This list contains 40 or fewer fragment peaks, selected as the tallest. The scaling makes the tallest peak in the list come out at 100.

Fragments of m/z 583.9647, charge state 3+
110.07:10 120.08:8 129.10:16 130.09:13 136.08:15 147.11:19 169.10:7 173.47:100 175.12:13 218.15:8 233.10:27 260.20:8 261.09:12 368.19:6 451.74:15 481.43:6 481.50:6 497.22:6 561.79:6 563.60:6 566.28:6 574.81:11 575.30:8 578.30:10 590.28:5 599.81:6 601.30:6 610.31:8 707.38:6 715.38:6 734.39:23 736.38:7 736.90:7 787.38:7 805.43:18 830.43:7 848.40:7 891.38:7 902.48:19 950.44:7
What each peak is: 110.07: immonium H, 129.10: y1-H2O+, 130.09: y1-NH3+, 147.11: y1+, 169.10: internal PA, 233.10: a2+, 261.09: b2+, 451.74: y10++, 497.22: b4+, 561.79: y12-H2O++, 578.30: precursor-NH3+++, 610.31: b5+, 734.39: y8+, 736.90: y15-NH3++, 805.43: y9+, 848.40: b7+, 902.48: y10+
Proposed sequence: C(+58.01)VVHIHTPAGAAVSAMK (confidence 0.90)
Mods: carboxymethylation on C1 | Elemental formula: C75H124N22O22S2 | Theoretical neutral mass: 1748.8702 Da | Share of listed intensity explained: 46% | Backbone bonds with an ion: 7 of 16 | Organism: Homo sapiens | Residues the ladder does not order: C1-V2, V3-H4, H6-T7, G10-M16

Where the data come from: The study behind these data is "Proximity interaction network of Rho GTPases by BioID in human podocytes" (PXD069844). This one is from Homo sapiens. Experimental condition: material: immortalized podocytes, streptavidin pulldown; treatment: BioID bait Rac1; genotype: nucleotide-free mutant. Peptides were generated by digestion with trypsin. The mass spectrometer used for acquisition was Orbitrap Fusion.